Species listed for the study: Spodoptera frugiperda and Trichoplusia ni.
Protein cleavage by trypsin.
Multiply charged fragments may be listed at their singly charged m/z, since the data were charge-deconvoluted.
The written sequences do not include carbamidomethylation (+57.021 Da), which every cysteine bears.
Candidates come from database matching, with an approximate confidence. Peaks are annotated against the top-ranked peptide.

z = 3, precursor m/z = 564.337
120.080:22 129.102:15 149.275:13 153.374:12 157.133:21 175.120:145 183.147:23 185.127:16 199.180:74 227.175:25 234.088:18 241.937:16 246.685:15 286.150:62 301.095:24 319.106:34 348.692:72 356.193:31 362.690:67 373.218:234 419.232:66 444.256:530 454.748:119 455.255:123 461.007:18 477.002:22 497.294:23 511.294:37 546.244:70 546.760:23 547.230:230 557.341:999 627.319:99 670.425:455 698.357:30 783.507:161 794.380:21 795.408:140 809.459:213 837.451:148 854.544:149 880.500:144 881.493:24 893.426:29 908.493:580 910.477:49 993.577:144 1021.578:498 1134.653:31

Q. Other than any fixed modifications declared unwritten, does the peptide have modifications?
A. No, none to report.

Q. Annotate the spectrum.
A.
y5 557.34
b9 908.49
y4 444.26
b10 1021.58
y6 670.43
y3 373.22
a8 809.46
y7 783.51
y8 854.54
b8 837.45
y1 175.12
a10 993.58
a9 880.50
b9^2 454.75
b6 627.32
internal LI-28 199.18
b7^2 362.69
b8^2 419.23
b10^2 511.29
b11 1134.65
y3-17 356.19
internal LI 227.18
internal IA-28 157.13
internal IA 185.13

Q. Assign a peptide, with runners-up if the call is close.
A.
1) IQRGDGPIALILAPTR (99%)

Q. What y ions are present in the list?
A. y1, y3, y4, y5, y6, y7 and y8.

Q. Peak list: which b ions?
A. b6, b7, b8, b9, b10 and b11.

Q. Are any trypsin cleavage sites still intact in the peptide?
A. Missed sites: 1, after R3.